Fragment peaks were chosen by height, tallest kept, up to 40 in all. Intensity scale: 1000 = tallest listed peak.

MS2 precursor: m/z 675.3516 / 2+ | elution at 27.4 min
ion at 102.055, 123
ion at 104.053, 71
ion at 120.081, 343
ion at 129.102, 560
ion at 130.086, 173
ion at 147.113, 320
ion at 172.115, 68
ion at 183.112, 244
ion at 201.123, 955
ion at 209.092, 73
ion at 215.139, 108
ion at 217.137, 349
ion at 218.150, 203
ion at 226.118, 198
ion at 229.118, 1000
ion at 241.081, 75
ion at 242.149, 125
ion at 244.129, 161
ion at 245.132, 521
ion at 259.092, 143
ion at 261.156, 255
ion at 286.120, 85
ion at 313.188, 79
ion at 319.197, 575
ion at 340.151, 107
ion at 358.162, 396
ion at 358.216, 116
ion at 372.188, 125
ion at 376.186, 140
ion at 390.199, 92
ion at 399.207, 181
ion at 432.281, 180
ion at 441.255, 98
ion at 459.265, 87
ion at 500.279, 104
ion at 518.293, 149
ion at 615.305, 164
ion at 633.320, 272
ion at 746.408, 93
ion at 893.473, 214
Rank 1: VEEVFLDKENK, probability 99%
Formula: C60H96N14O21
Explained intensity: 64%
From protein: Uncharacterized protein (BG04_3018, A0A0B6A9B3)
Position in protein: 118-128
Taxon: Priestia megaterium
Stretches of unproven order: V1-E2
Peaks accounted for:
147.113  y1+
261.156  y2+
390.199  y3+
518.293  y4+
633.320  y5+
746.408  y6+
893.473  y7+
229.118  b2+
358.162  b3+
129.102  y1-H2O+
130.086  y1-NH3+
244.129  y2-NH3+
372.188  y3-H2O+
500.279  y4-H2O+
615.305  y5-H2O+
340.151  b3-H2O+
201.123  a2+
241.081  internal EE-H2O
259.092  internal EE
376.186  internal EVF
102.055  imm. E
120.081  imm. F

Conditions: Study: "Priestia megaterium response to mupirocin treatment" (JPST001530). The sample comes from Priestia megaterium NBRC 15308 = ATCC 14581. Sample conditions: strain: NBRC 15308 (ATCC 14581). Enzyme used for proteolysis: trypsin. Spectra were acquired on Q Exactive.